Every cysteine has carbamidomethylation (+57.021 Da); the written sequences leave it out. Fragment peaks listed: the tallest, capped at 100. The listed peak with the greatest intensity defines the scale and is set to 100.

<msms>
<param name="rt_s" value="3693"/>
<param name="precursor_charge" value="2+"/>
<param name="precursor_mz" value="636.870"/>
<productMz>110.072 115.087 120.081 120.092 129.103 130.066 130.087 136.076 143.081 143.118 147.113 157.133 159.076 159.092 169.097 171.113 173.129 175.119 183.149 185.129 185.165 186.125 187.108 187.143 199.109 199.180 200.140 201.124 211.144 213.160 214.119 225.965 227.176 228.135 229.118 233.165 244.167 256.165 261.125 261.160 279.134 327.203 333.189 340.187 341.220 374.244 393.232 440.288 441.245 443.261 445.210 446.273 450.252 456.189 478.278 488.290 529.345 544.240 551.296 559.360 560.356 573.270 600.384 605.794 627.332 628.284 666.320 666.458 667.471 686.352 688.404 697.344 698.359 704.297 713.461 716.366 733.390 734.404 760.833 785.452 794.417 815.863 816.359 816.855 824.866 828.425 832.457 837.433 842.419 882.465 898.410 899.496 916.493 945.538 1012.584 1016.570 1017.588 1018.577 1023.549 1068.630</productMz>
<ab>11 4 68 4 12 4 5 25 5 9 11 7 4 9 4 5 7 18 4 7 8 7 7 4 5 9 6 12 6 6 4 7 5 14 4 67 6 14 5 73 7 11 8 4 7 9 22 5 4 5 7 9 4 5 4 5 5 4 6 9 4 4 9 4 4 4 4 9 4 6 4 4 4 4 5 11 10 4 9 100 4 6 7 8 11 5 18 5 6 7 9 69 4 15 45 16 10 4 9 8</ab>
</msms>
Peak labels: 120.081 is imm. F, 157.133 is int(IA-CO), 159.076 is int(AS), 175.119 is y1, 185.129 is int(IA), 199.180 is int(LI-CO), 200.140 is int(IN-CO), 227.176 is int(LI), 228.135 is int(IN), 233.165 is a2, 261.160 is b2, 333.189 is y3, 340.187 is int(PEL), 341.220 is int(LIN), 374.244 is b3, 393.232 is y7++, 441.245 is y8-H2O++, 446.273 is y4, 450.252 is y8++, 488.290 is b4, 559.360 is y5, 688.404 is y6, 785.452 is y7, 882.465 is y8-NH3, 899.496 is y8, 1012.584 is y9
Likeliest peptide: FLINPELIASR
Chance of being right: 99%
Mods: none
Calculated mass: 1271.7238 Da
Cleavages seen: 8 of 10
Observed mass: 1271.725 Da

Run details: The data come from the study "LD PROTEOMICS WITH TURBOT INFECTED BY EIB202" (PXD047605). Species sampled: Scophthalmus maximus. Experimental condition: material: liver lipid droplets; time: 48 hours post-injection; treatment: PBS injection (control). Protease: trypsin. Instrument: Q Exactive HF (fragmentation by HCD).